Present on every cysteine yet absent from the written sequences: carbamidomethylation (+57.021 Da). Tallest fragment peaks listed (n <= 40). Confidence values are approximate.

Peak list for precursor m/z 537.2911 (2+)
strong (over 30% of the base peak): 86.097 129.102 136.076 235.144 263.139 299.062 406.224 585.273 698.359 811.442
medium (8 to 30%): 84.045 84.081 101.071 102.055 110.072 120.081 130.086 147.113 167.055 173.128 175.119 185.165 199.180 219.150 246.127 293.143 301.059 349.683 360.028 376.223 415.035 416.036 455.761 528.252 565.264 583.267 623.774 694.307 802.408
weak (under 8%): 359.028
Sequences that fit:
- YVIIGHSER | 50%
- YVILGHSER | 50%
The I/L forms fit the peaks equally well.
Measured neutral mass: 1072.568 Da
Marked peaks for the leading candidate: E-H2O immonium = 84.045 | L/I immonium = 86.097 | E immonium = 102.055 | H immonium = 110.072 | Y immonium = 136.076 | y1 = 175.119 | a2 = 235.144 | b2 = 263.139 | y5(2+) = 293.143 | y6(2+) = 349.683 | b3 = 376.223 | y7(2+) = 406.224 | y8(2+) = 455.761 | y4 = 528.252 | y5 = 585.273 | y6 = 698.359 | y7 = 811.442

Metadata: The proteins had been digested by trypsin.